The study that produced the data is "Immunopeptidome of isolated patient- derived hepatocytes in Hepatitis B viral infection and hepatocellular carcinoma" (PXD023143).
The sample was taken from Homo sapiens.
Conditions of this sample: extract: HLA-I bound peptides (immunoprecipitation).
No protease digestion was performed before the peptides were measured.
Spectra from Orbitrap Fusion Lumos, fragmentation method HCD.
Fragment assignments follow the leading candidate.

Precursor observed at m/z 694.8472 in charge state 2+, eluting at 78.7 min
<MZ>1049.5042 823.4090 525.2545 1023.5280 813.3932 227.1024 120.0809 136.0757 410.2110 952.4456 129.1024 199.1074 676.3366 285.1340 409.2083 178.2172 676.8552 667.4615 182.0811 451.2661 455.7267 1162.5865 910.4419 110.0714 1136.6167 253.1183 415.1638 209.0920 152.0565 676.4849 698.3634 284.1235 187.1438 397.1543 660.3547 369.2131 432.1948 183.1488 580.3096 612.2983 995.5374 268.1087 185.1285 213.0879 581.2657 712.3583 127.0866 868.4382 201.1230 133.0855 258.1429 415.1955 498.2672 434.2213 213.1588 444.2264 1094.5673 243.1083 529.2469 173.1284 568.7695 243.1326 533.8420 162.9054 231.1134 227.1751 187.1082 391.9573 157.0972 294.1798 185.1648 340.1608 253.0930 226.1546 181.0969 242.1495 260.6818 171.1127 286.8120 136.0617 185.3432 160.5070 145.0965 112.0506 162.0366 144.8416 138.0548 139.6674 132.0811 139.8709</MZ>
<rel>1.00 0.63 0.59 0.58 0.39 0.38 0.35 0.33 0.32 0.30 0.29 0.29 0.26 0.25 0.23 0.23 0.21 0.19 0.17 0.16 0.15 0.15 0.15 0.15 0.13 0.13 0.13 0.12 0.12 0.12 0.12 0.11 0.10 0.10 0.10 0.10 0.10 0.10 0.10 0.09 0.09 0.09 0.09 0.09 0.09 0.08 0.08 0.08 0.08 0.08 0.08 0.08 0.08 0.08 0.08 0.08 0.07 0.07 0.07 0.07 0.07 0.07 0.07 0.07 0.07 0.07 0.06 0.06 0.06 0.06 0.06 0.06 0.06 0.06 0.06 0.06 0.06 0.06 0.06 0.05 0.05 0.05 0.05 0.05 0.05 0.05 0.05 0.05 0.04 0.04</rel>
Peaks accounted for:
y1 182.08
y3 451.27
y4 580.31
y6 823.41
y7 952.45
y8 1049.50
y8²⁺ 525.25
y9 1162.59
b2 227.10
b2-H2O 209.09
a2 199.11
PEG internal 284.12
imm. Y 136.08
Peptide call: EPLPEGWEIRY
Probability: 99%
Modifications: none
Calculated monoisotopic mass: 1387.6772 Da
Precursor error: +1.9 ppm
Cleavages seen: 7 of 10
Source protein: NEDD4-like E3 ubiquitin-protein ligase WWP1 (WWP1, Q9H0M0)
Location: 496-506
Protein's organism: Homo sapiens
Order not shown by the fragments: E1-P2, G6-W7, I9-R10